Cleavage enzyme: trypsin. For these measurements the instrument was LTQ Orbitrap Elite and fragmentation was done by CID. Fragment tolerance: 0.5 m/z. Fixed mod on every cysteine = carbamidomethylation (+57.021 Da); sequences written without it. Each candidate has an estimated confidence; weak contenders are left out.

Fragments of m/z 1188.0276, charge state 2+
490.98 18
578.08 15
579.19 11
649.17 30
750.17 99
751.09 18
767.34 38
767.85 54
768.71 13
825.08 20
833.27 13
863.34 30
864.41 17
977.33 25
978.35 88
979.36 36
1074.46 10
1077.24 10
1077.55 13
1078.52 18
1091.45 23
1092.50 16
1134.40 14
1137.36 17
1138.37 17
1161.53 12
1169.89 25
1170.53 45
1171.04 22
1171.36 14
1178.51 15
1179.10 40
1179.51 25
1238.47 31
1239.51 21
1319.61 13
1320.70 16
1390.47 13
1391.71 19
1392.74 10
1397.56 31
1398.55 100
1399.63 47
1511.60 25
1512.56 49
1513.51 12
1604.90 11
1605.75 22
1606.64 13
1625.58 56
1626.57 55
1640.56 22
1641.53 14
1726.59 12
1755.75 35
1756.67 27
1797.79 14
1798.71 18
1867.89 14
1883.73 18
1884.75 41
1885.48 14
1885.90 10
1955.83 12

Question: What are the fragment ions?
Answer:
* 578.08 = y5
* 649.17 = y6
* 750.17 = y7
* 863.34 = y8
* 978.35 = y9
* 1091.45 = y10
* 1238.47 = y11
* 1398.55 = y12
* 1511.60 = y13
* 1640.56 = y14
* 1755.75 = y15
* 1883.73 = y17
* 977.33 = b10
* 1137.36 = b11
* 1397.56 = b13
* 1512.56 = b14
* 1625.58 = b15
* 1726.59 = b16
* 1797.79 = b17
* 1884.75 = b18
* 1074.46 = y10-NH3
* 1179.10 = prec-H2O^2
* 751.09 = y7 iso1
* 864.41 = y8 iso1
* 979.36 = y9 iso1
* 1092.50 = y10 iso1
* 1239.51 = y11 iso1
* 1399.63 = y12 iso1
* 1513.51 = b14 iso1
* 1626.57 = b15 iso1
* 1641.53 = y14 iso1
* 1756.67 = y15 iso1
* 1798.71 = b17 iso1

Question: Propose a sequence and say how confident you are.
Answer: AYDAAGADELCFLDITASSDNR [0.99]

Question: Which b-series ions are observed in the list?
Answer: b10, b11, b13, b14, b15, b16, b17 and b18.

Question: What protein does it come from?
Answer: Imidazole glycerol phosphate synthase subunit HisF (hisF, A0A179BSI5, Rhizobium leguminosarum), residues 39 to 60; it is shared, with other genes numbering 1.